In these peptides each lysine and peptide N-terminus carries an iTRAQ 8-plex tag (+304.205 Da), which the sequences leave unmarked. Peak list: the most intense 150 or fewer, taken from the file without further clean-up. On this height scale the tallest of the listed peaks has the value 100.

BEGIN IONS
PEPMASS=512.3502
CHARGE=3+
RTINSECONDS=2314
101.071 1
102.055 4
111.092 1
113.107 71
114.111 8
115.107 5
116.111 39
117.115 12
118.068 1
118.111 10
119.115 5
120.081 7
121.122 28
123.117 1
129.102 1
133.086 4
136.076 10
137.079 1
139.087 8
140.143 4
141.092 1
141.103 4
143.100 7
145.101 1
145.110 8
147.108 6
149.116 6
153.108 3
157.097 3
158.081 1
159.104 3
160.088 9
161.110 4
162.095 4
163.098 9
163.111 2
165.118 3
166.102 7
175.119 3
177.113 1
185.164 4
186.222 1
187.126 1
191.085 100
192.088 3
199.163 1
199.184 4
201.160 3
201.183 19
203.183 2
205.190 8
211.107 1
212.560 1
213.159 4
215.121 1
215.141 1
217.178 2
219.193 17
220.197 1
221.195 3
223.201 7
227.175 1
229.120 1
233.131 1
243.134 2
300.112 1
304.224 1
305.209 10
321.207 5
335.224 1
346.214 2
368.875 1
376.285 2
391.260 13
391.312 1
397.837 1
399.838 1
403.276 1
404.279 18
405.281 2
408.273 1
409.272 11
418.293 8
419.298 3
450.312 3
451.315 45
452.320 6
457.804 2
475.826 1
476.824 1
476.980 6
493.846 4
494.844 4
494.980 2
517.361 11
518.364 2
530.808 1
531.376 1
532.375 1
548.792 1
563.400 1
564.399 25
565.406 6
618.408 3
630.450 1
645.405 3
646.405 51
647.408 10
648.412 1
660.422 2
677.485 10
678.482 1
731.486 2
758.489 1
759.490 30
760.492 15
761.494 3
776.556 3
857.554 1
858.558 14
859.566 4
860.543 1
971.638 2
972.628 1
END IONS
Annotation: 451.32 y1 +K; 564.40 y2 +L; 677.49 y3 +L; 776.56 y4 +V; 404.28 b1 +V; 517.36 b2 +L; 646.41 b3 +E; 759.49 b4 +I; 858.56 b5 +V; 971.64 b6 +L; 376.29 a1; 618.41 a3; 102.06 imm(E); 305.21 intact tag; 113.11 tag reporter; 114.11 tag reporter; 115.11 tag reporter; 116.11 tag reporter; 117.12 tag reporter; 118.11 tag reporter; 119.12 tag reporter; 121.12 tag reporter; 405.28 b1 isotope; 452.32 y1 isotope; 518.36 b2 isotope; 565.41 y2 isotope; 647.41 b3 isotope; 648.41 b3 2nd isotope; 678.48 y3 isotope; 760.49 b4 isotope; 761.49 b4 2nd isotope; 859.57 b5 isotope
Leading candidate: VLEIVLLK (0.99)
PTMs: only the fixed ones | Precursor mass error: -2.1 ppm | Explained intensity: 53% | Bond coverage: 7 of 7 | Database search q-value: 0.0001 | Protein: RNA binding motif protein 12Bb (A0A3Q1GDC6) | Residues: 164-171 | Protein's organism: Acanthochromis polyacanthus | Measured neutral mass: 1534.029 Da | Stretches of unproven order: none

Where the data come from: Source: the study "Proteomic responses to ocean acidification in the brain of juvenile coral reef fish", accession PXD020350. Sample: Acanthochromis polyacanthus. Sample conditions: material: whole brain; time: juvenile, 5 weeks old; extract: protein, tryptic peptides, SCX fractionated; mixed channels: control and elevated CO2 (short-term, long-term, inter-generational) for sensitive and tolerant parental phenotypes. Enzyme used for proteolysis: trypsin. Data were collected on Q Exactive HF.